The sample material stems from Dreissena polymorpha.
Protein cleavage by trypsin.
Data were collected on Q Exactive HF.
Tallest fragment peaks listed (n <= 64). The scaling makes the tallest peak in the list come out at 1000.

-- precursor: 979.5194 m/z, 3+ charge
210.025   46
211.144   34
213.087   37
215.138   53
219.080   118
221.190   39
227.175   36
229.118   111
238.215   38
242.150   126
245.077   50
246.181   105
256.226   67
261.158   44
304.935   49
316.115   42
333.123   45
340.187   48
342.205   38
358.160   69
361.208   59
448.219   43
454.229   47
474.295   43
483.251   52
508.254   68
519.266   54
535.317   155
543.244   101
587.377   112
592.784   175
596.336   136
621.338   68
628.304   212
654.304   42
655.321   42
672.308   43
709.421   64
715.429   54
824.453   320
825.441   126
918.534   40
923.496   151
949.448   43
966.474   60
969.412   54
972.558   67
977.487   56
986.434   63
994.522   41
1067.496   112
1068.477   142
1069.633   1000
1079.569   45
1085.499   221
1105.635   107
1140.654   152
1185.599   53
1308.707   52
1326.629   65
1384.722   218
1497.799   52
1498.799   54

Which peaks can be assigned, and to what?
246.181 y2+, 361.208 y3+, 474.295 y4+, 587.377 y5+, 715.429 y6+, 972.558 y9+, 1069.633 y10+, 535.317 y10++, 1140.654 y11+, 1384.722 y13+, 1497.799 y14+, 219.080 b2+, 333.123 b3+, 672.308 b6+, 986.434 b9+, 1085.499 b10+, 1326.629 b13+, 654.304 b6-H2O+, 969.412 b9-NH3+, 1067.496 b10-H2O+, 1068.477 b10-NH3+, 211.144 internal PL, 227.175 internal LI, 229.118 internal ID, 242.150 internal LQ, 245.077 internal DE, 316.115 internal DEA, 340.187 internal PLE, 342.205 internal LID, 358.160 internal IDE, 454.229 internal NPLE, 596.336 internal PGSLQL, 1498.799 y14+ isotope

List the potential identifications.
SMNPLENEAVVAALIDEAPGSLQLLDVK
Match probability: 0.99
Close rivals: none close

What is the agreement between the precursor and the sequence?
The expected m/z is 979.5144, making the error +5.1 ppm.